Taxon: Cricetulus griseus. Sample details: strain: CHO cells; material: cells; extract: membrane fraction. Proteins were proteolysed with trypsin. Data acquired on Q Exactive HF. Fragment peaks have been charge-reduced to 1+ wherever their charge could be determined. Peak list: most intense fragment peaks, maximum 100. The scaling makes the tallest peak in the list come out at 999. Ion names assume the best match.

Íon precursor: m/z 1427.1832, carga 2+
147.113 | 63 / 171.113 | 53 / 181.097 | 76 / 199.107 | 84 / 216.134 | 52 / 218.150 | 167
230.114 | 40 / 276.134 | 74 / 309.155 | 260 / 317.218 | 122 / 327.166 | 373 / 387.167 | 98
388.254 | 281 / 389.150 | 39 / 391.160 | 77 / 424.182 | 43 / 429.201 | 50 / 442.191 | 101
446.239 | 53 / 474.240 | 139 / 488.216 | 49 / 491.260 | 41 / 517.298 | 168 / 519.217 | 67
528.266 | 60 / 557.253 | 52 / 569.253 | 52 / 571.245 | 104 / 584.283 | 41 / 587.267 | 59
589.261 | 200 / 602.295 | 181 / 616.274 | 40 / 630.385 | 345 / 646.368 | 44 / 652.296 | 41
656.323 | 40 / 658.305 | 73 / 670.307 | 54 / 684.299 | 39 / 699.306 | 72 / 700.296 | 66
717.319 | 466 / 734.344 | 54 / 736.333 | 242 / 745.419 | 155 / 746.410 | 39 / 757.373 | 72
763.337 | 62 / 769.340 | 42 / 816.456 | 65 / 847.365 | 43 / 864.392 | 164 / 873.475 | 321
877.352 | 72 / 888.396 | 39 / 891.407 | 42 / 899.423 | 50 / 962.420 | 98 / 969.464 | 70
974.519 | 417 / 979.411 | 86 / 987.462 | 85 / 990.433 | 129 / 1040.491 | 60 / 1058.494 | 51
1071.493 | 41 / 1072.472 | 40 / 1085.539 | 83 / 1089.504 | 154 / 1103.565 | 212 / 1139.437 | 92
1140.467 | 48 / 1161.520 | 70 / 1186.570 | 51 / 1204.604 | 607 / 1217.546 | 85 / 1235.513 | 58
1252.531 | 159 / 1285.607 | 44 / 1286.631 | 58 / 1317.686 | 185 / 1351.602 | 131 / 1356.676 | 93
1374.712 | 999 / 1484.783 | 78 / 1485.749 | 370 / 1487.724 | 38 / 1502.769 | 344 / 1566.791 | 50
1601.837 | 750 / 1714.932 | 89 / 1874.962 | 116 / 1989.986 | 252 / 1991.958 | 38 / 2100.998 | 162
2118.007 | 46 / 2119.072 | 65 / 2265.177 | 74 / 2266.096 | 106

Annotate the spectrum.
{"147.113": "y1 +K", "218.150": "y2 +A", "317.218": "y3 +V", "388.254": "y4 +A", "517.298": "y5 +E", "630.385": "y6 +L", "745.419": "y7 +D", "816.456": "y8 +A", "873.475": "y9 +G", "974.519": "y10 +T", "1103.565": "y11 +E", "1204.604": "y12 +T", "1317.686": "y13 +L", "1374.712": "y14 +G", "1502.769": "y15 +Q", "1601.837": "y16 +V", "1714.932": "y17 +I", "1874.962": "y18 +C(cam)", "1989.986": "y19 +D", "2118.007": "y20 +Q", "589.261": "b5", "736.333": "b6 +F", "864.392": "b7 +Q", "979.411": "b8 +D", "1139.437": "b9 +C(cam)", "1252.531": "b10 +I", "1351.602": "b11 +V", "1085.539": "y11-H2O", "1356.676": "y14-H2O", "1484.783": "y15-H2O", "1485.749": "y15-NH3", "2100.998": "y20-NH3", "571.245": "b5-H2O", "847.365": "b7-NH3", "1235.513": "b10-NH3", "171.113": "GL internal", "181.097": "PT-H2O internal", "199.107": "PT internal", "230.114": "TQ internal", "276.134": "QF internal", "309.155": "PTQ-H2O internal", "327.166": "PTQ internal", "389.150": "DC(cam)I internal", "391.160": "FQD internal", "429.201": "ADLE internal", "442.191": "DPTQ internal", "488.216": "DC(cam)IV internal", "519.217": "QFQD internal", "602.295": "PTQFQ internal", "717.319": "PTQFQD internal"}

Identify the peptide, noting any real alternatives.
FDPTQFQDC(cam)IVQGLTETGADLEAVAK
Estimated confidence: 99%

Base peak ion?
m/z 1374.712 is y14: the last 14 residues (GLTETGADLEAVAK), charge 1+.

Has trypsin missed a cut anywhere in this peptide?
It has none.

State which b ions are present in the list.
b5, b6, b7, b8, b9, b10 and b11.

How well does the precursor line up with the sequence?
The mass error is -0.7 ppm, as the calculated m/z is 1427.1842.